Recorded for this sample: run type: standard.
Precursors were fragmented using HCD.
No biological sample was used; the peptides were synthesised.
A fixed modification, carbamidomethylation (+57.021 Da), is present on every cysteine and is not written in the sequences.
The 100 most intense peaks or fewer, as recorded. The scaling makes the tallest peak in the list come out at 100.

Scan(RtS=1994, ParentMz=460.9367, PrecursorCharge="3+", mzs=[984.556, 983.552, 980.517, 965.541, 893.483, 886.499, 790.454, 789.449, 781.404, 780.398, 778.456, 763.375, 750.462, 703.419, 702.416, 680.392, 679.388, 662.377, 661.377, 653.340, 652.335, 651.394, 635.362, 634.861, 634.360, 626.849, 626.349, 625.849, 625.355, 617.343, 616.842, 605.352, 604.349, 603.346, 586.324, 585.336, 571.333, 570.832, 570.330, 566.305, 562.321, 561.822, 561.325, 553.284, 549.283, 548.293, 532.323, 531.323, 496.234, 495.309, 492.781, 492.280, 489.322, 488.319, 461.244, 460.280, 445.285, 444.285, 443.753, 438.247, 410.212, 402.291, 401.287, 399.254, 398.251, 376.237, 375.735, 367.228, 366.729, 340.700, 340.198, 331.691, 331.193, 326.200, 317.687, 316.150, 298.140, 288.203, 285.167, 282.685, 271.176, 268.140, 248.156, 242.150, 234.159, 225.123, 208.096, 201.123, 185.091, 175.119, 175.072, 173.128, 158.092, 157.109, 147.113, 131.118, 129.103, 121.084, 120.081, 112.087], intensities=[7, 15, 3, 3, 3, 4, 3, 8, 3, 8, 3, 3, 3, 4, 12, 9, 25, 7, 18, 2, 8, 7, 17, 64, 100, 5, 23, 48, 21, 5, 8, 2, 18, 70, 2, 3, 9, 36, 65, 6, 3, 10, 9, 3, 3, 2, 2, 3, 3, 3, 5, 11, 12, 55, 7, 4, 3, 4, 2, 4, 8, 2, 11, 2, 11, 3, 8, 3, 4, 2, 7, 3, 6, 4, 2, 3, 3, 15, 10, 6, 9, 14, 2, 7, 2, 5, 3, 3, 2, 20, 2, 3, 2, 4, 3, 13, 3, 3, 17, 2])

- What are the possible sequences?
  LQRPPSVDSIIR, 99%

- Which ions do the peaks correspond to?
  112.087 immonium R-17, 157.109 y1-18, 158.092 y1-17, 173.128 internal SI-28, 175.119 y1, 185.091 internal PS, 201.123 internal SI, 225.123 b2-17, 242.150 b2, 248.156 b4^2+, 271.176 y2-17, 285.167 internal QR, 288.203 y2, 298.140 internal DSI-18, 316.150 internal DSI, 331.193 b6-18^2+, 331.691 b6-18^2+ 13C, 340.198 b6^2+, 340.700 b6^2+ 13C, 398.251 b3, 399.254 b3 13C, 401.287 y3, 402.291 y3 13C, 438.247 internal RPPS, 443.753 y8^2+, 488.319 y4, 489.322 y4 13C, 492.280 y9^2+, 492.781 y9^2+ 13C, 495.309 b4, 561.325 y10-18^2+, 561.822 y10-17^2+, 562.321 y10-17^2+ 13C, 570.330 y10^2+, 570.832 y10^2+ 13C, 571.333 y10^2+ 13C2, 585.336 y5-18, 586.324 y5-17, 603.346 y5, 604.349 y5 13C, 605.352 y5 13C2, 625.355 y11-18^2+, 625.849 y11-17^2+, 626.349 y11-17^2+ 13C, 626.849 y11-17^2+ 13C2, 634.360 y11^2+, 634.861 y11^2+ 13C, 635.362 y11^2+ 13C2, 651.394 a6, 661.377 b6-18, 662.377 b6-18 13C, 679.388 b6, 680.392 b6 13C, 702.416 y6, 703.419 y6 13C, 750.462 a7, 778.456 b7, 789.449 y7, 790.454 y7 13C, 886.499 y8, 893.483 b8, 965.541 y9-18, 980.517 b9, 983.552 y9, 984.556 y9 13C